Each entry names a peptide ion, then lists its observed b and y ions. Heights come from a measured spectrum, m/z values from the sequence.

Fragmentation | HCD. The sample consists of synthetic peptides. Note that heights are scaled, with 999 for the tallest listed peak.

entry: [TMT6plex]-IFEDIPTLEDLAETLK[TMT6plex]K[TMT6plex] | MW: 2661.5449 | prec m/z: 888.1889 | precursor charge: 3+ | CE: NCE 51
# peak_mz abundance annotation
343.254 340 b1
376.276 140 y1
490.323 150 b2
619.365 150 b3
733.534 40 y2
734.392 999 b4
846.618 20 y3
847.476 130 b5
944.529 10 b6
947.665 10 y4
1045.577 20 b7
$$$$

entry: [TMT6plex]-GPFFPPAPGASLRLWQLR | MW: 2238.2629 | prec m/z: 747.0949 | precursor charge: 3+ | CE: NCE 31
# peak_mz abundance annotation
175.119 370 y1
287.192 260 b1
288.203 50 y2
416.262 10 y3
436.267 10 y6²⁺
492.809 20 y7²⁺
531.313 210 b3
536.325 20 y8²⁺
602.341 60 y4
648.880 110 y11²⁺
678.381 999 b4
684.399 20 y12²⁺
732.925 80 y13²⁺
762.930 70 b13²⁺
775.434 30 b5
781.452 939 y14²⁺
819.472 50 b14²⁺
854.986 170 y15²⁺
912.512 60 b15²⁺
928.520 60 y16²⁺
943.524 310 b7
976.541 210 b16²⁺
977.047 659 y17²⁺
1033.083 310 b17²⁺
1296.754 30 y11
$$$$

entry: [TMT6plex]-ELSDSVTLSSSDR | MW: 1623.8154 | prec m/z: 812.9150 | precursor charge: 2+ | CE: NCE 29
# peak_mz abundance annotation
175.119 829 y1
359.213 490 b1
472.297 260 b2
551.242 70 y5
559.329 120 b3
674.356 999 b4
761.388 90 b5
765.374 70 y7
860.456 320 b6
864.442 80 y8
951.474 939 y9
961.504 180 b7
1066.501 180 y10
1074.588 200 b8
1153.533 430 y11
1161.620 70 b9
1248.652 50 b10
1266.617 320 y12
1450.711 589 b12
$$$$

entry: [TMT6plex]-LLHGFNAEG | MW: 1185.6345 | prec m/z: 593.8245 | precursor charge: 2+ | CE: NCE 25
# peak_mz abundance annotation
276.119 10 y3
325.713 250 b4²⁺
343.254 50 b1
399.247 150 b5²⁺
456.269 999 b6²⁺
456.338 120 b2
491.787 749 b7²⁺
556.309 340 b8²⁺
$$$$

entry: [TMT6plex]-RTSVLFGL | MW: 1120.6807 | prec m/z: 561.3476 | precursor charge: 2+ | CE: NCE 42
# peak_mz abundance annotation
132.102 480 y1
189.123 589 y2
336.192 140 y3
337.213 589 b4²⁺
386.271 140 b1
393.755 999 b5²⁺
467.290 380 b6²⁺
487.319 30 b2
495.800 220 b7²⁺
574.351 200 b3
673.419 759 b4
786.503 589 b5
933.572 90 b6
990.593 70 b7
$$$$

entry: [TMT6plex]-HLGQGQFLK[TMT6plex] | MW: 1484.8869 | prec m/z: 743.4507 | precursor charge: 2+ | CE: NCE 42
# peak_mz abundance annotation
367.229 999 b1
376.276 799 y1
480.313 310 b2
489.360 310 y2
537.335 130 b3
636.428 230 y3
665.393 140 b4
722.415 120 b5
764.487 80 y4
821.508 220 y5
850.473 230 b6
949.567 50 y6
997.542 80 b7
1006.588 190 y7
1119.672 170 y8
$$$$

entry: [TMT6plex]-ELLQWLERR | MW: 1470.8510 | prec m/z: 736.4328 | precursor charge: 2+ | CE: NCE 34
# peak_mz abundance annotation
175.119 999 y1
331.220 729 y2
359.213 180 b1
472.297 130 b2
557.330 140 y8²⁺
573.347 30 y4
585.381 120 b3
649.377 200 b8²⁺
713.440 220 b4
759.426 40 y5
887.485 30 y6
899.519 100 b5
1000.569 30 y7
1012.603 70 b6
1113.653 50 y8
1141.646 280 b7
1297.747 250 b8
$$$$

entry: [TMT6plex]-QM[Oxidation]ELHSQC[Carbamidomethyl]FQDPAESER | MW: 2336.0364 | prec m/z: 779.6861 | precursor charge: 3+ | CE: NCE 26
# peak_mz abundance annotation
175.119 87 y1
391.194 87 y3
442.729 195 b5²⁺
486.245 152 b6²⁺
520.236 22 y4
550.274 174 b7²⁺
619.759 22 y10²⁺
630.289 239 b8²⁺
634.307 152 b3
688.326 999 y6
703.823 109 b9²⁺
727.304 43 y12²⁺
747.391 174 b4
767.853 152 b10²⁺
795.834 109 y13²⁺
803.353 195 y7
825.366 890 b11²⁺
852.376 152 y14²⁺
884.450 130 b5
909.411 43 b13²⁺
931.412 152 y8
971.482 43 b6
973.932 65 b14²⁺
1078.480 174 y9
1081.970 43 b16²⁺
1099.540 22 b7
1238.511 174 y10
1366.569 65 y11
1453.601 130 y12
$$$$

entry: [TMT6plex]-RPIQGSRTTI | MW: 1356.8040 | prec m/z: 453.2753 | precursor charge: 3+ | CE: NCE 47
# peak_mz abundance annotation
132.102 420 y1
193.639 400 b1²⁺
233.150 250 y2
298.708 210 b3²⁺
362.737 220 b4²⁺
386.271 210 b1
391.248 410 b5²⁺
434.764 500 b6²⁺
483.324 529 b2
490.298 999 y4
596.408 160 b3
634.352 659 y6
762.410 400 y7
868.520 200 b6
972.547 250 y9
$$$$

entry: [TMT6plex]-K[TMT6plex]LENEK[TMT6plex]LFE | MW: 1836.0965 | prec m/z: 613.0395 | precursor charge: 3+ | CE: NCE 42
# peak_mz abundance annotation
148.060 154 y1
294.218 844 b1²⁺
295.129 350 y2
350.760 360 b2²⁺
415.281 896 b3²⁺
472.302 556 b4²⁺
536.824 999 b5²⁺
587.428 381 b1
700.512 103 b2
715.453 134 b6²⁺
765.471 340 y4
829.555 165 b3
894.513 134 y5
943.598 154 b4
1008.556 226 y6
1072.640 257 b5
1137.599 134 y7
1250.683 165 y8
$$$$

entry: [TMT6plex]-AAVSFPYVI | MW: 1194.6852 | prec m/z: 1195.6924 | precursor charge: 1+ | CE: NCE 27
# peak_mz abundance annotation
301.207 50 b1
372.244 130 b2
471.313 350 b3
491.286 70 y4
558.345 400 b4
638.355 40 y5
705.413 999 b5
802.466 40 b6
965.529 210 b7
1064.598 380 b8
$$$$

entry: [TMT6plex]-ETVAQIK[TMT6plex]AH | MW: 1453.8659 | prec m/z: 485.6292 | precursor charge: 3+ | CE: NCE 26
# peak_mz abundance annotation
156.077 350 y1
227.114 130 y2
292.690 50 y3²⁺
349.232 50 y4²⁺
413.261 20 y5²⁺
448.779 20 y6²⁺
460.260 30 b2
559.329 180 b3
584.372 170 y3
614.887 649 b7²⁺
630.366 170 b4
650.405 999 b8²⁺
697.456 80 y4
758.425 220 b5
825.514 20 y5
871.509 40 b6
$$$$